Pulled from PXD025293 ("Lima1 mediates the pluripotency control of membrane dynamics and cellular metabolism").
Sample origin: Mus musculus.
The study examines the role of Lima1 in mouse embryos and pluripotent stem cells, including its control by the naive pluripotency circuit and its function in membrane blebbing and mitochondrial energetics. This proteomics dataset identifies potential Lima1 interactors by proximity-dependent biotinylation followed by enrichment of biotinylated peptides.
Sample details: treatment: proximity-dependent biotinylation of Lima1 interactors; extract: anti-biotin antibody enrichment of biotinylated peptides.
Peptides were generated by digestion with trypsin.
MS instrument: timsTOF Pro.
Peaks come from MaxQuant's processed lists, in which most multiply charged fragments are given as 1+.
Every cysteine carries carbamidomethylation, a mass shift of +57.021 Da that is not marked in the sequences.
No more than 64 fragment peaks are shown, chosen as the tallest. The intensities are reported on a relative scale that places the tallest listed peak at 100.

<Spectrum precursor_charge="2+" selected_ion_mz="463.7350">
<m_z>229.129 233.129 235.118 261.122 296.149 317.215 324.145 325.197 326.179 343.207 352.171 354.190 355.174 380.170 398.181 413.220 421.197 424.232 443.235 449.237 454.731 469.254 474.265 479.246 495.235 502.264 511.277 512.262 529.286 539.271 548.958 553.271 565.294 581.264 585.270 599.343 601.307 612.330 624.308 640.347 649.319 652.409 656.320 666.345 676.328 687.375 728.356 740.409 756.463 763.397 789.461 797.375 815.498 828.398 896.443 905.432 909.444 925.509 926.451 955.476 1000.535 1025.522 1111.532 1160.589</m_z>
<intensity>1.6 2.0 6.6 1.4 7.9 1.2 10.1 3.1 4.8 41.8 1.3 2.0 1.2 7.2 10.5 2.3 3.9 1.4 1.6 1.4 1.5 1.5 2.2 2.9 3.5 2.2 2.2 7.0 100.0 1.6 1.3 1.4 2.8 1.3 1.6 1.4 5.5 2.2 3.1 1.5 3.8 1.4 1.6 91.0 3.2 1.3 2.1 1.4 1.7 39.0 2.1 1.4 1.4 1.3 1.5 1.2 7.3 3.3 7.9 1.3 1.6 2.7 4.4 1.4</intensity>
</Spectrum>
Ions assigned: y2-NH3 (229.129), a2 (233.129), PH internal (235.118), b2 (261.122), HW-CO internal (296.149), HW internal (324.145), y3-H2O (325.197), y3-NH3 (326.179), y3 (343.207), WPA internal (355.174), b3-H2O (380.170), b3 (398.181), PHW internal (421.197), parent-H2O 2+ (454.731), y4-H2O (511.277), y4-NH3 (512.262), y4 (529.286), y5-NH3 (649.319), y5 (666.345), y6 (763.397)
Interpretation: YPHWPAR 0.95
Calculated mass: 925.4559 Da | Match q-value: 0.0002 | Measured neutral mass: 925.455 Da | Residues whose order the peaks leave open: P5-R7